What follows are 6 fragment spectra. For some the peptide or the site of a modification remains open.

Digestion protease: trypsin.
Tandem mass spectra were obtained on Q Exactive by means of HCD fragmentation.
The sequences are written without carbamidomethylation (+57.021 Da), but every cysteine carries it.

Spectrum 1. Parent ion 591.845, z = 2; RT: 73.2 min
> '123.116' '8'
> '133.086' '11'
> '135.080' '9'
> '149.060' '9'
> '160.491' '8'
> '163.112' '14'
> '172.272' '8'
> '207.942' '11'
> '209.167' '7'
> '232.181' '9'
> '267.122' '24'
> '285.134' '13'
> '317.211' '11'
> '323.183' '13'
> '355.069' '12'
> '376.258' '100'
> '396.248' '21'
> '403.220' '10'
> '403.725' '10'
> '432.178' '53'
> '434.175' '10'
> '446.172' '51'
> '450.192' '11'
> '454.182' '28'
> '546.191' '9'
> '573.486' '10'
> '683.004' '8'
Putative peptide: no reliable match

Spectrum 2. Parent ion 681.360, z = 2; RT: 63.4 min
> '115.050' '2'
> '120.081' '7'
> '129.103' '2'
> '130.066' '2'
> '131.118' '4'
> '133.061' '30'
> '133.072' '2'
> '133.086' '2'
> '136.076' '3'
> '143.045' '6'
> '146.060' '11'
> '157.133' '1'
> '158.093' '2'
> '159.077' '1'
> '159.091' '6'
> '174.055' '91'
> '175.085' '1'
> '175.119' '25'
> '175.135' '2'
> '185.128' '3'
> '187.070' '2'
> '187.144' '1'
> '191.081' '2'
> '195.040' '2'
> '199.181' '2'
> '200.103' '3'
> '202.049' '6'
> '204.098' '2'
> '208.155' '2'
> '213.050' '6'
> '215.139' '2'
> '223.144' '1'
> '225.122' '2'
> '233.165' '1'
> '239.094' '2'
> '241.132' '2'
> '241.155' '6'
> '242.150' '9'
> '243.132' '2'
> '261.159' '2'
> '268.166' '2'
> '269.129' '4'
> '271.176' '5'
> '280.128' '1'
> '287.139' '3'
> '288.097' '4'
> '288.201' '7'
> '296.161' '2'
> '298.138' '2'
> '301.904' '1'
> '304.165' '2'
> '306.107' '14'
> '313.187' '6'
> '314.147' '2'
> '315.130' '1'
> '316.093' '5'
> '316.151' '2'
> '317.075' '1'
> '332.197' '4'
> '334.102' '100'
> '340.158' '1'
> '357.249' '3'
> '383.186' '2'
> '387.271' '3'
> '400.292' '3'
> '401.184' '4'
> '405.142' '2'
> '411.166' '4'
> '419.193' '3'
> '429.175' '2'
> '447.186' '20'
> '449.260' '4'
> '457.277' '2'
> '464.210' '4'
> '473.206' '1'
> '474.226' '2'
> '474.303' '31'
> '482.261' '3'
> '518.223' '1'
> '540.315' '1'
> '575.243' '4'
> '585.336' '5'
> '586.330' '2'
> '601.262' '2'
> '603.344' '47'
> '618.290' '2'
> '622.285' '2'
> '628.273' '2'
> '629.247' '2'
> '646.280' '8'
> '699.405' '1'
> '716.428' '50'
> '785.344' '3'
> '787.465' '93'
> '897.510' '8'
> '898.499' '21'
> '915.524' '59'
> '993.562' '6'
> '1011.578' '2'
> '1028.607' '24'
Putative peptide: none found

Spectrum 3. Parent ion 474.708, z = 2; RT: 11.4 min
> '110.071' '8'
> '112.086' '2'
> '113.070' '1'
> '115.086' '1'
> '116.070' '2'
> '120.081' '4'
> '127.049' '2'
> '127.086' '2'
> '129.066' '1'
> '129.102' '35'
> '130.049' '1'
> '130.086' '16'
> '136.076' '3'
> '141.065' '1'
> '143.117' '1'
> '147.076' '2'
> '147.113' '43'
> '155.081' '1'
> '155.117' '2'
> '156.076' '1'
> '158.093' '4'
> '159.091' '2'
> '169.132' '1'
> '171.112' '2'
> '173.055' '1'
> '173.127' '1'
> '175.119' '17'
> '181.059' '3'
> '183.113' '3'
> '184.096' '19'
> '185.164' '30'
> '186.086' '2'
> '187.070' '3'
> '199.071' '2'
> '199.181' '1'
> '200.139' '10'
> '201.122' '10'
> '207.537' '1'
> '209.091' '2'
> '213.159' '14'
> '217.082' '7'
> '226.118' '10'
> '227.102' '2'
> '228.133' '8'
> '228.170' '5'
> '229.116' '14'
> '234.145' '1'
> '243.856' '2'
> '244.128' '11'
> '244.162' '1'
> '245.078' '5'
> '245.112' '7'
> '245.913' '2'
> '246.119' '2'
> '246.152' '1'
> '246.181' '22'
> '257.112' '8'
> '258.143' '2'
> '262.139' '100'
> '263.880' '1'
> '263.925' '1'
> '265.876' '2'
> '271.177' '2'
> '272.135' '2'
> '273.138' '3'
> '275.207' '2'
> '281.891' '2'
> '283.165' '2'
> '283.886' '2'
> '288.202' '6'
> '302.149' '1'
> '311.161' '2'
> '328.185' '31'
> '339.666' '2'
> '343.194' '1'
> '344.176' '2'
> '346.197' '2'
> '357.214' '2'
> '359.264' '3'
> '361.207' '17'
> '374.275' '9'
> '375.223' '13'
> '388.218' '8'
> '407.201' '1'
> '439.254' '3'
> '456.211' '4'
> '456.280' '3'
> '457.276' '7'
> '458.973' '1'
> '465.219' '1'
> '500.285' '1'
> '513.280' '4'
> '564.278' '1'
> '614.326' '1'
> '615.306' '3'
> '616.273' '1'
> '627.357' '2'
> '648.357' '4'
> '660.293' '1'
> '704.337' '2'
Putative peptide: DEANMPGSK, probability 45%
Labelled peaks:
y1: 147.113
y2: 234.145
y4: 388.218
y7: 704.337
b2: 245.078
y1-H2O: 129.102
y1-NH3: 130.086
y6-NH3: 616.273
a2: 217.082

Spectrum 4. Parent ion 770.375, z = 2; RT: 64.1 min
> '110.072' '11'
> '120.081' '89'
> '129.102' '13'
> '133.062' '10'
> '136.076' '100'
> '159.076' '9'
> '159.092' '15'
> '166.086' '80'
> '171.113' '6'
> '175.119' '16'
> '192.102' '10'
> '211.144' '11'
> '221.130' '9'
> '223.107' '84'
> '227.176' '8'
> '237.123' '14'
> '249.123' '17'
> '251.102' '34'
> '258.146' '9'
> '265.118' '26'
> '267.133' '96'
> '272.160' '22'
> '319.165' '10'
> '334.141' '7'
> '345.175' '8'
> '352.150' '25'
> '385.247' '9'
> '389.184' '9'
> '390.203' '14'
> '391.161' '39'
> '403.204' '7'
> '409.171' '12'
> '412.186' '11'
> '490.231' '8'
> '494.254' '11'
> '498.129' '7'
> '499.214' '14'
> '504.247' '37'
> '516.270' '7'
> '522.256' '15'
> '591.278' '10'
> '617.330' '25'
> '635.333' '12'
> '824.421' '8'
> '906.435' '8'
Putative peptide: SYTGLLMTGVSYTF, probability 95%
Labelled peaks:
y1: 166.086
y2: 267.133
b2: 251.102
b3: 352.150
b4: 409.171
b5: 522.256
b6: 635.333
y2-H2O: 249.123
y3-H2O: 412.186
y4-H2O: 499.214
b3-H2O: 334.141
b4-H2O: 391.161
b5-H2O: 504.247
b6-H2O: 617.330
b9-H2O: 906.435
a2: 223.107
int TG: 159.076
int GL: 171.113
int LL: 227.176
int YT-CO: 237.123
int TGV: 258.146
int YT: 265.118
int TGL: 272.160
int TGVS: 345.175
int MTGV: 389.184
imm. F: 120.081
imm. Y: 136.076

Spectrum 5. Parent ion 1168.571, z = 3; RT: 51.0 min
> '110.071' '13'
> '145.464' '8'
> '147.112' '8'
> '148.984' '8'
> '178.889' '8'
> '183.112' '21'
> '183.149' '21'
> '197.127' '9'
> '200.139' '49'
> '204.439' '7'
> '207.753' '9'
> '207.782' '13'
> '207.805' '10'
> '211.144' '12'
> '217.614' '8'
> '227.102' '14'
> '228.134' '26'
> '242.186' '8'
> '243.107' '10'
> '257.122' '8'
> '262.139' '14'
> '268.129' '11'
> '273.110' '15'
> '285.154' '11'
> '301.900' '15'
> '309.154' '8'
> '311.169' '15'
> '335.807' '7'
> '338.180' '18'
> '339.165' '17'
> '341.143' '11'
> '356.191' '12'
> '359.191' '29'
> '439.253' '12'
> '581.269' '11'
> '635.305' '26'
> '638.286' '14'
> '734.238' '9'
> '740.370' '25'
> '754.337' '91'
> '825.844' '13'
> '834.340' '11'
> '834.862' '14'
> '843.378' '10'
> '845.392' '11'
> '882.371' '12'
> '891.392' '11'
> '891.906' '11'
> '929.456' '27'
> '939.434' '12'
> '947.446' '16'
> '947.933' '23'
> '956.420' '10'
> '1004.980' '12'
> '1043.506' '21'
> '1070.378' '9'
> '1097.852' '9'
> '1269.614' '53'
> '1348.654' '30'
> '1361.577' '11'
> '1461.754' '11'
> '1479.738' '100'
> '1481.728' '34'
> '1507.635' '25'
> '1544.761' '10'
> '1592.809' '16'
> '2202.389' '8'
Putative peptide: QVGAQNGSDTEM[Oxidation]NISHILIPLPENPSQQQVDK, probability 90%
Labelled peaks:
y1: 147.112
y2: 262.139
y8: 929.456
y9: 1043.506
y11: 1269.614
y11^2: 635.305
y13: 1479.738
y13^2: 740.370
y14: 1592.809
b2: 228.134
b3: 285.154
b4: 356.191
b3-NH3: 268.129
b4-H2O: 338.180
b4-NH3: 339.165
b6-NH3: 581.269
b7-NH3: 638.286
b17-NH3^2: 891.392
b18-H2O^2: 947.446
b18-NH3^2: 947.933
a2: 200.139
int IP-CO: 183.149
int IP: 211.144
int PE: 227.102
int QN: 243.107
int QQ: 257.122
int PEN: 341.143
imm. H: 110.071

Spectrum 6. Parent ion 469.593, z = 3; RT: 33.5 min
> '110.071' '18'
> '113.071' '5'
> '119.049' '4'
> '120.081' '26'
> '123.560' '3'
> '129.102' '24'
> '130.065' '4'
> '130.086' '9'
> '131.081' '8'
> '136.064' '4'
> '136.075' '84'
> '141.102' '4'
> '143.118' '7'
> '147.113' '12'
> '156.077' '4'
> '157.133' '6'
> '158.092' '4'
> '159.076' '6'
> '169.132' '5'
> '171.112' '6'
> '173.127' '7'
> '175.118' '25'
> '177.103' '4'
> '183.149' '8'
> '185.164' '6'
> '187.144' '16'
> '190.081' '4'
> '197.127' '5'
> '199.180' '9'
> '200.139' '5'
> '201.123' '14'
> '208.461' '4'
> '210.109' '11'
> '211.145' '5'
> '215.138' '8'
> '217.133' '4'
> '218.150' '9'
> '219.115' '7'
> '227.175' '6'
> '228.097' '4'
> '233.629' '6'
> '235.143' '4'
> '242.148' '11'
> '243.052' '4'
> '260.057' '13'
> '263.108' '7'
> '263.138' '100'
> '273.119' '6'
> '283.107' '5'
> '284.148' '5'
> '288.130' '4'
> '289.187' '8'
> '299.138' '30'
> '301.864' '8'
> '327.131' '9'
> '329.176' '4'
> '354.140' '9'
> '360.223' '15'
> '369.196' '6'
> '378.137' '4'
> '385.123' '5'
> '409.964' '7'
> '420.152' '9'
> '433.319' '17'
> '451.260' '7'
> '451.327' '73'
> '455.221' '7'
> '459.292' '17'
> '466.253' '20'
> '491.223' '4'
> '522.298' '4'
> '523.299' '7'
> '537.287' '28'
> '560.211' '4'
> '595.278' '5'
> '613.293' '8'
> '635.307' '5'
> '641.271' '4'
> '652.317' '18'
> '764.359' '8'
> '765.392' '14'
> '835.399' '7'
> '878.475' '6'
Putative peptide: SEHPIAEAIVAAAK, probability 90%
Labelled peaks:
y1: 147.113
y2: 218.150
y3: 289.187
y4: 360.223
y5: 459.292
b3: 354.140
b6: 635.307
b7: 764.359
b8: 835.399
y1-H2O: 129.102
y1-NH3: 130.086
y2-H2O: 200.139
y2-NH3: 201.123
imm. H: 110.071